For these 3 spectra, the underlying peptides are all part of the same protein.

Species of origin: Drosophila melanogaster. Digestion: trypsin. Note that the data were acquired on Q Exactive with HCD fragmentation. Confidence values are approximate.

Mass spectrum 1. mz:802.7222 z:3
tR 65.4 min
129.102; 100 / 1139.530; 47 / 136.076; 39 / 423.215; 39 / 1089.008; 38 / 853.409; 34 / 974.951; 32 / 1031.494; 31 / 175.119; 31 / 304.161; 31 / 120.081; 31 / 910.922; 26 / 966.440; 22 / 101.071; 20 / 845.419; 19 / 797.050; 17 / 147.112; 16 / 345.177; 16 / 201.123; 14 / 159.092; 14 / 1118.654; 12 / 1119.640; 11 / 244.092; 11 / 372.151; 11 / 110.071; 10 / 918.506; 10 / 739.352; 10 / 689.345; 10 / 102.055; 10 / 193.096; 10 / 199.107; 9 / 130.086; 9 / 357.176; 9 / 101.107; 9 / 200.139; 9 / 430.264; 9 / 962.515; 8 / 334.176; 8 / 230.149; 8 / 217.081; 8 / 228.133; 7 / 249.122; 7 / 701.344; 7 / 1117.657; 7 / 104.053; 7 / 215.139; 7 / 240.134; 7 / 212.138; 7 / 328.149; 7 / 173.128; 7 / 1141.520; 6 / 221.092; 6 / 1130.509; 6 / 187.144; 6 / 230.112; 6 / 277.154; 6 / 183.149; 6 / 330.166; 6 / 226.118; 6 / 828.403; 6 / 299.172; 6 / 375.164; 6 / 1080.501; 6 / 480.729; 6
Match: KTDIQDVEQFLEDQRQEER (near certain)
Peak labels: imm Q 101.071; a1 101.107; imm E 102.055; imm F 120.081; y1 175.119; b2-H2O 212.138; internal-TD 217.081; b2 230.149; internal-QD 244.092; y2 304.161; b3-NH3 328.149; internal-TDI 330.166; b3 345.177; internal-DIQ 357.176; y6++ 423.215; y7++ 480.729; b6 701.344; y11++ 739.352; precursor-NH3+++ 797.050; y6 845.419; y13++ 853.409; y14++ 910.922; y15-NH3++ 966.440; y15++ 974.951; y16++ 1031.494; y17-NH3++ 1080.501; y17++ 1089.008; y18++ 1139.530

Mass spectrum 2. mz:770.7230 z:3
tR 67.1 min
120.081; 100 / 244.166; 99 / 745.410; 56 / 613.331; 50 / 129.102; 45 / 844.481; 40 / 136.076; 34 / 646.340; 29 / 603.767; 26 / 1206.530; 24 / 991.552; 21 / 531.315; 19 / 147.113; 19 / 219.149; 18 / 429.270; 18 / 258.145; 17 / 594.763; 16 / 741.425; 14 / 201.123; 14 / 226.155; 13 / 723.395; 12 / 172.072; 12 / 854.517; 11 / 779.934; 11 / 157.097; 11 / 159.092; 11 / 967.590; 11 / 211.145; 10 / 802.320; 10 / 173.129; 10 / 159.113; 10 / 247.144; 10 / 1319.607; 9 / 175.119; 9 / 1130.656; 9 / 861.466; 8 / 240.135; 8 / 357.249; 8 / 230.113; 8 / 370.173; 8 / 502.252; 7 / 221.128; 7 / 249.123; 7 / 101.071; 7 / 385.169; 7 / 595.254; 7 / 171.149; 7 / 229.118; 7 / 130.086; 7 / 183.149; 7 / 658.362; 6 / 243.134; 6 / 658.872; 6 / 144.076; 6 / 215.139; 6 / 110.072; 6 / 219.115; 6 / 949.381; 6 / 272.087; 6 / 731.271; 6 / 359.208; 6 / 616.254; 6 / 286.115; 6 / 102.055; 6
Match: VGTFADKQDEDLFVVDSSLPK (near certain)
Peak labels: imm Q 101.071; imm E 102.055; imm F 120.081; a2 129.102; y1-NH3 130.086; y1 147.113; b2 157.097; internal-SL-CO 173.129; internal-LP-CO 183.149; internal-SL 201.123; internal-LP 211.145; internal-FA 219.115; internal-FV-CO 219.149; internal-TF-CO 221.128; y2-H2O 226.155; internal-DL 229.118; b3-H2O 240.135; y2 244.166; internal-FV 247.144; internal-TF 249.123; b3 258.145; y3 357.249; y5 531.315; b11-H2O++ 594.763; b11-NH3++ 595.254; b11++ 603.767; y6 646.340; y7 745.410; y8 844.481; y9 991.552; b11 1206.530; b12 1319.607

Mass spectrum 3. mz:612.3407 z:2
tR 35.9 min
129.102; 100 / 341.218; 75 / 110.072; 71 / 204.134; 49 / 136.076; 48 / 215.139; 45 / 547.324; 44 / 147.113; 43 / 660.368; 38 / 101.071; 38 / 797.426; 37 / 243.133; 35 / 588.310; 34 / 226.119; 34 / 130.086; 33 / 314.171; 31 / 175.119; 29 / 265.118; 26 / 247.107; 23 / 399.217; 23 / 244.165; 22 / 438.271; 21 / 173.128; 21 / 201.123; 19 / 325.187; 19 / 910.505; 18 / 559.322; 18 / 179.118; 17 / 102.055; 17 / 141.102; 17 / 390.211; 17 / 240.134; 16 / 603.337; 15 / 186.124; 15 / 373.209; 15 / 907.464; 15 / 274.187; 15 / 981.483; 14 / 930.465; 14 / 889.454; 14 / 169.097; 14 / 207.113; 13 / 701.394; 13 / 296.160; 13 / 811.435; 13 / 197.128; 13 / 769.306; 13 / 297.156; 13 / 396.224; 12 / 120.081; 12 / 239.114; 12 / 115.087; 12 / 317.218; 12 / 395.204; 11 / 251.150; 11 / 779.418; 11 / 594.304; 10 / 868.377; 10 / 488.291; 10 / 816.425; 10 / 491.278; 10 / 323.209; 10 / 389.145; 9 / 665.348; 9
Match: ELALHTAGNIGK (near certain)
Peak labels: a1 102.055; imm H 110.072; y1-H2O 129.102; y1-NH3 130.086; y1 147.113; y2-H2O 186.124; y2 204.134; a2 215.139; b2 243.133; b3-H2O 296.160; b3 314.171; y3 317.218; y8-H2O++ 390.211; y8++ 399.217; y10++ 491.278; y6 559.322; precursor-H2O++ 603.337; y7 660.368; y8-H2O 779.418; y8 797.426; b9-H2O 889.454; b9 907.464; y9 910.505

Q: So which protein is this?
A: Ribosome biogenesis protein NOP53 (CG1785, Q9W3C2).

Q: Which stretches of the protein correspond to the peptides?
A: KTDIQDVEQFLEDQRQEER (23-41), VGTFADKQDEDLFVVDSSLPK (42-62), ELALHTAGNIGK (180-191).

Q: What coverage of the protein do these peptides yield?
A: Residue count: 52 covered of 478 total (11%).